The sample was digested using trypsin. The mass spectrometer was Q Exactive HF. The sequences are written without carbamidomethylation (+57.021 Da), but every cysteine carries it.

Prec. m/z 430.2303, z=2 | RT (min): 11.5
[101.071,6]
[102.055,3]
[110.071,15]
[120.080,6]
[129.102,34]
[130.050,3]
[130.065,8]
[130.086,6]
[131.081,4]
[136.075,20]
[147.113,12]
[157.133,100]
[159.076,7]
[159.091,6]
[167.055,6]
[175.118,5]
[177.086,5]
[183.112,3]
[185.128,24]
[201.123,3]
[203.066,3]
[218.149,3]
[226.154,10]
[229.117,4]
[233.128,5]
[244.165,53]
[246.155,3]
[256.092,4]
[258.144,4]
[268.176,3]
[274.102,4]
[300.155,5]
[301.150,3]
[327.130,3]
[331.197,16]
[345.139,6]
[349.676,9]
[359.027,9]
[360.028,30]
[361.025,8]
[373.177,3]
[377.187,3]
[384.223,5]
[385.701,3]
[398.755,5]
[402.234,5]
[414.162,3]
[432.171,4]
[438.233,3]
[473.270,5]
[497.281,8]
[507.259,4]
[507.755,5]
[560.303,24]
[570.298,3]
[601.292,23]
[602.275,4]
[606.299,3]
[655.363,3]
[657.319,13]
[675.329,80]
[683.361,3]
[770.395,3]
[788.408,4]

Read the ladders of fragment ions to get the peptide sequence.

With m/z 430.2303 and charge 2+, the precursor has a neutral mass of 858.446 Da.

Starting from water plus a proton (19.018), the y series reads from the C-terminus:
y1 147.113: +128.095 = K
y2 244.165: +97.052 = P
y3 331.197: +87.032 = S
y4 402.234: +71.037 = A
y5 473.270: +71.036 = A
y6 560.303: +87.033 = S
y7 675.329: +115.026 = D
y8 788.408: +113.079 = L/I
Whole peptide (MH+) minus the last y ion: 71.05 = A

The b ladder begins at 1.007 (a proton) and is read from the N-terminus:
b2 185.128: +184.121 = a gap (could be A + L/I, in either order)
b3 300.155: +115.027 = D

So the match is ALDSAASPK, and its mass works out to 858.445 Da. The masses do not tell L from I, so that choice is not read from the ladders.

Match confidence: 99%
Fragment assignments: y1-18 129.102 | y1-17 130.086 | int. SA-28 131.081 | y1 147.113 | a2 157.133 | int. SA 159.076 | b2 185.128 | int. LD-28 201.123 | int. DS 203.066 | y2-18 226.154 | int. LD 229.117 | y2 244.165 | int. DSA-18 256.092 | int. DSA 274.102 | b3 300.155 | y3 331.197 | int. DSAA 345.139 | y4-18 384.223 | y8-18(2+) 385.701 | y4 402.234 | y5 473.270 | y6 560.303 | y7-18 657.319 | y7 675.329 | y8-18 770.395 | y8 788.408